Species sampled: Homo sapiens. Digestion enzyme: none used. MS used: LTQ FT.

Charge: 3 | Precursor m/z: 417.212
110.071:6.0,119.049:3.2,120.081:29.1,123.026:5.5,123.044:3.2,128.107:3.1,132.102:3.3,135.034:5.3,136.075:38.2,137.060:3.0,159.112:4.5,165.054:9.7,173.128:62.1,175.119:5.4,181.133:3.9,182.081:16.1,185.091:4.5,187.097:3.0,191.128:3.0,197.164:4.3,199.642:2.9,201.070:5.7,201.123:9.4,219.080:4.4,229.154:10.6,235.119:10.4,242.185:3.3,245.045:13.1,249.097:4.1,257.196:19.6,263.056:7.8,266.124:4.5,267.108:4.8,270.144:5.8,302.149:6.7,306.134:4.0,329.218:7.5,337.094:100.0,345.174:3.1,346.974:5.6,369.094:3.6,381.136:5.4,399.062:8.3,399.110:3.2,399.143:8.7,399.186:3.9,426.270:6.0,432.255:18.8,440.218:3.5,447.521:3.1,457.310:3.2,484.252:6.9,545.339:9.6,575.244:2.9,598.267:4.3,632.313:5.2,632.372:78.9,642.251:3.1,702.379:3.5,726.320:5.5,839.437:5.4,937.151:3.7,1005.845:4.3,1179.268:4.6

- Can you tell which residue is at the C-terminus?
  Tyrosine, symbol Y.

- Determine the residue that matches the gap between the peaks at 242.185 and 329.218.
  The peaks are 87.033 apart, matching serine (S) with residue mass 87.032.

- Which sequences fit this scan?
  - KISPFEHQTY - 99%

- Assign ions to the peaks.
  - y1, 182.081
- b2, 242.185
- b3, 329.218
- b4, 426.270
- b6, 702.379
- b7, 839.437
- b8++, 484.252
- imm(H), 110.071
- imm(F), 120.081
- imm(Y), 136.075